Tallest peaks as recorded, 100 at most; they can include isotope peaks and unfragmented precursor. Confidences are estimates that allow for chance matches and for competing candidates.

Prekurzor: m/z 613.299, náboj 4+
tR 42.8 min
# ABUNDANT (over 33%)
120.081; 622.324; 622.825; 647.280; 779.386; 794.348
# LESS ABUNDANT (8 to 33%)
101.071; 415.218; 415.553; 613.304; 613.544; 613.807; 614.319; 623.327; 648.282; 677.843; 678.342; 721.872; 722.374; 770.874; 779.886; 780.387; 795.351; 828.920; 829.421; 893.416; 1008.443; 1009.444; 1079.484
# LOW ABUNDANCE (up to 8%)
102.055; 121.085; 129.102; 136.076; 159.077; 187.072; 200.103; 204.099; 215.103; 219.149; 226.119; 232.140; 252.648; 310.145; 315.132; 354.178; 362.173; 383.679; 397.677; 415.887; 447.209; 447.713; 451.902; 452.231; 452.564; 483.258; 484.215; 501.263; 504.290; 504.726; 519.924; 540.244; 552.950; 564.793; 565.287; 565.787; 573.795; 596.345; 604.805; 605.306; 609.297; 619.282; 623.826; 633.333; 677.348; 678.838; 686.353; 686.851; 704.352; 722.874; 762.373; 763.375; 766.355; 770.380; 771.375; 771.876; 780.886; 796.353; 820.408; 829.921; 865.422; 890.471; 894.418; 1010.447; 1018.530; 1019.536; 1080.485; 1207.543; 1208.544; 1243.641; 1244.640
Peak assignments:
m/z 622.324: y11^2
m/z 622.825: y11^2+i
m/z 794.348: b6
m/z 779.386: y14^2
m/z 647.280: b5
m/z 120.081: immonium F
m/z 779.886: y14^2+i
m/z 795.351: b6+i
m/z 1008.443: b8
m/z 623.327: y11^2+2i
m/z 415.218: y11^3
m/z 677.843: y12-NH3^2
m/z 780.387: y14^2+2i
m/z 828.920: y15^2
m/z 893.416: b7
m/z 721.872: y13^2
m/z 101.071: immonium Q
m/z 648.282: b5+i
m/z 829.421: y15^2+i
m/z 678.342: y12-NH3^2+i
m/z 415.553: y11^3+i
m/z 1009.444: b8+i
m/z 722.374: y13^2+i
m/z 770.874: y14-NH3^2
m/z 1079.484: b9
m/z 215.103: VD internal
m/z 762.373: y7
m/z 771.375: y14-NH3^2+i
m/z 1243.641: y11
m/z 894.418: b7+i
m/z 187.072: DA internal
m/z 677.348: y12-H2O^2
m/z 226.119: QP internal
m/z 102.055: immonium E
m/z 565.287: y10-NH3^2
m/z 1207.543: b10
m/z 1018.530: y9
m/z 504.290: y5
m/z 890.471: y8
m/z 829.921: y15^2+2i
m/z 136.076: immonium Y
m/z 1080.485: b9+i
m/z 796.353: b6+2i
m/z 447.209: b7^2
m/z 633.333: y6
m/z 484.215: b4
m/z 200.103: AQ internal
m/z 766.355: a6
m/z 623.826: y11^2+3i
m/z 354.178: QPQ internal
m/z 415.887: y11^3+2i
m/z 1208.544: b10+i
m/z 397.677: b6^2
m/z 771.876: y14-NH3^2+2i
m/z 573.795: y10^2
m/z 780.886: y14^2+3i
m/z 722.874: y13^2+2i
m/z 1010.447: b8+2i
m/z 564.793: y10-H2O^2
m/z 159.077: DA-CO internal
m/z 504.726: b8^2
m/z 1244.640: y11+i
m/z 121.085: immonium F+i
m/z 540.244: b9^2
m/z 678.838: y12-NH3^2+2i
m/z 619.282: a5
m/z 686.353: y12^2
m/z 447.713: b7^2+i
m/z 315.132: DAQ internal
m/z 519.924: y14^3
m/z 1019.536: y9+i
m/z 362.173: FVD internal
m/z 763.375: y7+i
m/z 770.380: y14-H2O^2
m/z 820.408: y15-NH3^2
m/z 686.851: y12^2+i
m/z 865.422: a7
m/z 552.950: y15^3
m/z 252.648: y5^2
m/z 232.140: y2
m/z 565.787: y10-NH3^2+i
Proposed peptides:
* (-17.03)-QRESYFVDAQPQQKEEGSKGR, 99%
Formula: C104H160N32O37
Explained intensity: 88%
Residues the ladder does not order: Q1-S4, G17-K19, G20-R21

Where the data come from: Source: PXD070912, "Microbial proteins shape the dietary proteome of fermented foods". Sample details: material: tempeh; extract: SDS lysate, S-Trap tryptic peptides. The protein sample was treated with trypsin for digestion. The measurements used Orbitrap Exploris 480 as the mass spectrometer and HCD for fragmentation.